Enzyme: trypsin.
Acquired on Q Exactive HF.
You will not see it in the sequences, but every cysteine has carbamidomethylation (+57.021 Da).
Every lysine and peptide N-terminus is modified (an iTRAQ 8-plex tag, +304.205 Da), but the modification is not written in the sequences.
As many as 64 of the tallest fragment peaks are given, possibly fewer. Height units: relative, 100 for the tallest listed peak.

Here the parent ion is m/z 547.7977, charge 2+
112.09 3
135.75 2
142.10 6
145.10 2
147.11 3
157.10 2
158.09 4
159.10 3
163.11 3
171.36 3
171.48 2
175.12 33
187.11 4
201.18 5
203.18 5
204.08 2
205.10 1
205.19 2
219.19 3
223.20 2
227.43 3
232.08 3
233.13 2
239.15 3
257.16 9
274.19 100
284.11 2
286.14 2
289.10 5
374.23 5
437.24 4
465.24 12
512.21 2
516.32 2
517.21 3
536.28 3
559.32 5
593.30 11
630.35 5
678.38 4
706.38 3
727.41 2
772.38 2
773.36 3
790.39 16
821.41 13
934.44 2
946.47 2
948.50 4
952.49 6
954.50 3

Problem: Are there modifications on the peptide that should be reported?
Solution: Negative.

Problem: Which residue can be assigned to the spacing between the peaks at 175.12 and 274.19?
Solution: A residue mass of 99.07, that of valine (V), matches the observed gap of 99.07.

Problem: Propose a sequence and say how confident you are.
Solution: CAGIDVR 99%

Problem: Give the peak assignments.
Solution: 112.09 is Imm-R-NH3, 158.09 is y(1)-NH3+, 175.12 is y(1)+, 257.16 is y(2)-NH3+, 274.19 is y(2)+, 437.24 is a(1)+, 465.24 is b(1)+, 536.28 is b(2)+, 559.32 is y(5)+, 593.30 is b(3)+, 630.35 is y(6)+, 678.38 is a(4)+, 706.38 is b(4)+, 821.41 is b(5)+

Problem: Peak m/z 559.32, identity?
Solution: For m/z 559.32, the assignment is y(5)+: the last 5 residues (GIDVR), charge 1+.

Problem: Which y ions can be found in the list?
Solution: y1, y2, y5 and y6.

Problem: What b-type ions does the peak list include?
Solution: b1, b2, b3, b4 and b5.